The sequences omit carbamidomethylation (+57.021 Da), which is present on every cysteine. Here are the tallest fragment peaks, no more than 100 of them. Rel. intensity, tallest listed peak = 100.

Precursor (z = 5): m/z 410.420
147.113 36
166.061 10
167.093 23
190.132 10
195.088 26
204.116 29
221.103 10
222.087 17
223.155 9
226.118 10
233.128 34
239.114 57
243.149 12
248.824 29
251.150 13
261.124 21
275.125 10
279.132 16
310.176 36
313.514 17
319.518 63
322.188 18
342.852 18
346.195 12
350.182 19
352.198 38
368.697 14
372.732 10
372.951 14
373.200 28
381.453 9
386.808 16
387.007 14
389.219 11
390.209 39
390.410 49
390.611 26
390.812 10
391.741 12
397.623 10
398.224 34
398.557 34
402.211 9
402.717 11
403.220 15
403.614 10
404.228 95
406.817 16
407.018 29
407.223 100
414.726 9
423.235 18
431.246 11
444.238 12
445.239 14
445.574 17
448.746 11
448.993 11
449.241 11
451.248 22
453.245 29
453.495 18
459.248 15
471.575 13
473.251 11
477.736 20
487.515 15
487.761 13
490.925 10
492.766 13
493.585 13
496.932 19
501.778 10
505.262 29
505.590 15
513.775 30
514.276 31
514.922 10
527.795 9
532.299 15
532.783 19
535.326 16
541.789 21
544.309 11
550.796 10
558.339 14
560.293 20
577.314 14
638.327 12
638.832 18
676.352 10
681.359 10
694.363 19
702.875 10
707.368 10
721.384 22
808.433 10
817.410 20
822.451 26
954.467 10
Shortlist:
- THLAHHHRLHTGDKPYK - 0.99
Calculated mass: 2047.0613 Da | Share of listed intensity explained: 31% | Backbone bonds with an ion: 12 of 16 | Measured neutral mass: 2047.064 Da | Order not shown by the fragments: T1-H2, H7-L9, G12-D13
Peak annotations: y3 at 407.223 | b2 at 239.114 | y3-17 at 390.209 | b3 at 352.198 | y2 at 310.176 | y1 at 147.113 | b13^3 at 505.262 | parent-17^5 at 407.018 | y3^2 at 204.116 | y11^3 at 451.248 | b5 at 560.293 | y12^3 at 496.932 | internal-HLA at 322.188 | b4 at 423.235 | parent-18^5 at 406.817 | y4 at 535.326 | a5 at 532.299 | internal-HLAH at 459.248 | y8^2 at 473.251 | internal-HHRL at 544.309 | y3-18 at 389.219 | y11^2 at 676.352 | y6 at 707.368 | y7 at 808.433 | b2-18 at 221.103

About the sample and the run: The analysed material came from Homo sapiens. Sample conditions: strain: U2OS; treatment: untreated; time: 0 h; extract: His10-SUMO-2 conjugate purification (denaturing). Digested with trypsin. The fragments were produced by HCD.